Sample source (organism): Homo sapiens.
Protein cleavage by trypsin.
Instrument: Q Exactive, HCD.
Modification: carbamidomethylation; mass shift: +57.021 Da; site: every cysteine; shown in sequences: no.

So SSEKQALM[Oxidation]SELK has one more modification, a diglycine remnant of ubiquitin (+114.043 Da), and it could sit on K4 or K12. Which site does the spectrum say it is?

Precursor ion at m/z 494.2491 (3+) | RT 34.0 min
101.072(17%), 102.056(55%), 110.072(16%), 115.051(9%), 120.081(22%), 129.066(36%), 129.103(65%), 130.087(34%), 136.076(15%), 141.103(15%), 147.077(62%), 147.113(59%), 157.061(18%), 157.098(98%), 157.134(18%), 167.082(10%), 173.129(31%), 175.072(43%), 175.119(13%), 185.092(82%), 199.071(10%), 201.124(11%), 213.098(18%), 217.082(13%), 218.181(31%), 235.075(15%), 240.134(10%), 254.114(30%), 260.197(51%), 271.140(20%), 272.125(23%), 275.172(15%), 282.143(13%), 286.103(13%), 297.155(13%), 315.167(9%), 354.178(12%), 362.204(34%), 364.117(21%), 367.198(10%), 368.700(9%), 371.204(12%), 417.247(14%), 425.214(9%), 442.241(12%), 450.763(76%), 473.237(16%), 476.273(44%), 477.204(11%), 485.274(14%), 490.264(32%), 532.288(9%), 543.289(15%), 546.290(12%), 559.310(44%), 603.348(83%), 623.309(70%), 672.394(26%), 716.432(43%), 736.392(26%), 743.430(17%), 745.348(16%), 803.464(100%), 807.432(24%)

y1 at 147.113, y2 at 260.197 and y5 at 623.309 will fit K4 but will not fit K12. Site: K4. Peptide: SSEK[GG]QALM[Oxidation]SELK.

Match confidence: 99%
What each peak is: 101.072 -> imm. Q | 102.056 -> imm. E | 129.103 -> y1-H2O | 130.087 -> y1-NH3 | 147.077 -> a2 | 147.113 -> y1 | 157.061 -> b2-H2O | 175.072 -> b2 | 260.197 -> y2 | 286.103 -> b3-H2O | 364.117 -> internal M[Oxidation]SE | 368.700 -> y6²⁺ | 442.241 -> internal K[GG]QA | 476.273 -> y4 | 477.204 -> internal LM[Oxidation]SE | 559.310 -> y5-CH4SO | 623.309 -> y5 | 672.394 -> y6-CH4SO | 736.392 -> y6 | 743.430 -> y7-CH4SO | 745.348 -> b6 | 807.432 -> y7